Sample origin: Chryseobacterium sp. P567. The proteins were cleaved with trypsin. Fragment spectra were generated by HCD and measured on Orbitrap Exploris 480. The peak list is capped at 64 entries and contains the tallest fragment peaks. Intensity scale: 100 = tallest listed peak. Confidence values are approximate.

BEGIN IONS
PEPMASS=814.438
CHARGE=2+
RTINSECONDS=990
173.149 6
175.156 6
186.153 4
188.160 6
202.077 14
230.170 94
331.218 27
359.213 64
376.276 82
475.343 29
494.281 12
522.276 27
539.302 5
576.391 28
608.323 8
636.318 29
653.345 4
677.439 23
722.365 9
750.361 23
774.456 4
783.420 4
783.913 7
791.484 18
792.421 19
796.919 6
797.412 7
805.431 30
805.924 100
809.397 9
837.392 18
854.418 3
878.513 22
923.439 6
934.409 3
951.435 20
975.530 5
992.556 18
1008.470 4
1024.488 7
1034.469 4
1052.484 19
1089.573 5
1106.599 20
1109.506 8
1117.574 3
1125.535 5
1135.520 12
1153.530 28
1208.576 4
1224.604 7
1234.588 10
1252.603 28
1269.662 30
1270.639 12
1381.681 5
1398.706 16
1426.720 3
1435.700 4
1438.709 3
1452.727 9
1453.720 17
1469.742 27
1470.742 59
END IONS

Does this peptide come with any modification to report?
Yes, the peptide is modified: a TMT 6/10/11-plex tag on the N-terminus and a TMT 6/10/11-plex tag on K10.

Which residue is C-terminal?
K, that is, lysine.

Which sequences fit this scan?
[TMT6plex]-EYNNSNTTVK[TMT6plex] [secure, 99%]

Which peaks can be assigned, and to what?
805.924 -> precursor-NH3++; 230.170 -> whole tag; 376.276 -> y1; 359.213 -> b1; 805.431 -> precursor-H2O++; 1269.662 -> y9; 475.343 -> y2; 636.318 -> b3; 576.391 -> y3; 1153.530 -> b8; 1252.603 -> b9; 522.276 -> b2; 331.218 -> a1; 750.361 -> b4; 677.439 -> y4; 878.513 -> y6; 1106.599 -> y8; 951.435 -> b6; 1052.484 -> b7; 837.392 -> b5; 992.556 -> y7; 791.484 -> y5; 494.281 -> a2; 1135.520 -> b8-H2O; 1234.588 -> b9-H2O; 722.365 -> a4; 809.397 -> a5; 608.323 -> a3; 1024.488 -> a7; 1224.604 -> a9; 923.439 -> a6; 1089.573 -> y8-NH3; 1125.535 -> a8; 975.530 -> y7-NH3; 774.456 -> y5-NH3; 1034.469 -> b7-H2O; 934.409 -> b6-NH3

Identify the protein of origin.
Nitrogen fixation protein FixH (EG352_13710, A0AAD0Z121, Chryseobacterium indologenes), residues 82 to 91 (other genes whose proteins hold it: 1).

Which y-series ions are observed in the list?
y1, y2, y3, y4, y5, y6, y7, y8 and y9.

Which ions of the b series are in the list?
b1, b2, b3, b4, b5, b6, b7, b8 and b9.

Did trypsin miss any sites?
Zero.